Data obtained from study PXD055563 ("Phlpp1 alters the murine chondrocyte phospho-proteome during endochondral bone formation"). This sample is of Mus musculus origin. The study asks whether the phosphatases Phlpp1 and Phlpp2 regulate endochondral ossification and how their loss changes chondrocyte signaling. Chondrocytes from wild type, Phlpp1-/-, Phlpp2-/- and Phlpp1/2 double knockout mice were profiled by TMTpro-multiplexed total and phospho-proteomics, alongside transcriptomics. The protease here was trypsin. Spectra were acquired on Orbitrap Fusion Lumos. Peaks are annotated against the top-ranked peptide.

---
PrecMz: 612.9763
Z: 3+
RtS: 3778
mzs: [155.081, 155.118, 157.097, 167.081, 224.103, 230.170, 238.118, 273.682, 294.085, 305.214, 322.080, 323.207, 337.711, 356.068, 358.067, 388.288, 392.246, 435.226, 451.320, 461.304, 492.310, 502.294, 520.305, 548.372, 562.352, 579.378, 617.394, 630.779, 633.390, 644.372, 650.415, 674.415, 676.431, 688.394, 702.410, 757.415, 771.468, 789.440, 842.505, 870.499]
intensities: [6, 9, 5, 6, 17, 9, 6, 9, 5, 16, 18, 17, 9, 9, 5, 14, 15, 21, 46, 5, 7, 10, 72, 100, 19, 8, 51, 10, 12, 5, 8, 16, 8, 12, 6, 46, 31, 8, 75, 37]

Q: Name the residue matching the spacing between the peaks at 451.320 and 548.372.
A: gap=97.052; residue=proline (P); residue mass=97.053

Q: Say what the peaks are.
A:
mz,ion
451.320,y1 +K(tmtpro)
548.372,y2 +P
435.226,y5++ +PGS(ph)
392.246,b1 +(tmtpro)-S
520.305,b2 +Q
688.394,b4 +PA
617.394,y3-H3PO4
674.415,y4-H3PO4
337.711,y4-H3PO4++
771.468,y5-H3PO4
502.294,b2-H2O
757.415,b5-H3PO4
870.499,b6-H3PO4
492.310,a2
155.081,int(PG)
322.080,int(PGS(ph))
305.214,tag ion

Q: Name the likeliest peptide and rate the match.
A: (tmtpro)-SQPAS(ph)IPGS(ph)PK(tmtpro) - confident